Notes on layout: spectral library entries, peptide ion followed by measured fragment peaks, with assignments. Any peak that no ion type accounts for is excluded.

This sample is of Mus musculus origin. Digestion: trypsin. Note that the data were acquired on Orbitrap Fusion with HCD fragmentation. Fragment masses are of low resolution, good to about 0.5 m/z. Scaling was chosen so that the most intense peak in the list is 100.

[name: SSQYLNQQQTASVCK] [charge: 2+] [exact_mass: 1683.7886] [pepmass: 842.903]
| Peak m/z | Intensity | label |
| :--- | :--- | :--- |
| 129.12 | 47.7 | y1-H2O |
| 136.09 | 11.6 | Y immonium |
| 147.15 | 18.8 | y1 |
| 175.14 | 20.0 | b2 |
| 250.10 | 41.6 | y2 |
| 285.18 | 23.1 | b3-H2O |
| 303.11 | 41.2 | b3 |
| 349.22 | 15.5 | y3 |
| 436.24 | 38.6 | y4 |
| 437.27 | 13.9 | y4 isotope |
| 438.27 | 19.0 | a4 |
| 466.19 | 38.9 | b4 |
| 507.17 | 27.4 | y5 |
| 608.35 | 33.4 | y6 |
| 736.44 | 26.2 | y7 |
| 864.49 | 39.3 | y8 |
| 992.52 | 31.7 | y9 |
| 993.48 | 17.3 | y9 isotope |
| 1089.52 | 23.0 | y10-NH3 |
| 1090.44 | 12.1 | y10-NH3 isotope |
| 1106.55 | 100.0 | y10 |
| 1107.57 | 59.8 | y10 isotope |
| 1219.65 | 59.4 | y11 |
| 1220.64 | 37.9 | y11 isotope |
| 1382.77 | 22.9 | y12 |
| 1383.67 | 20.3 | y12 isotope |
$$$$
Reliability: confident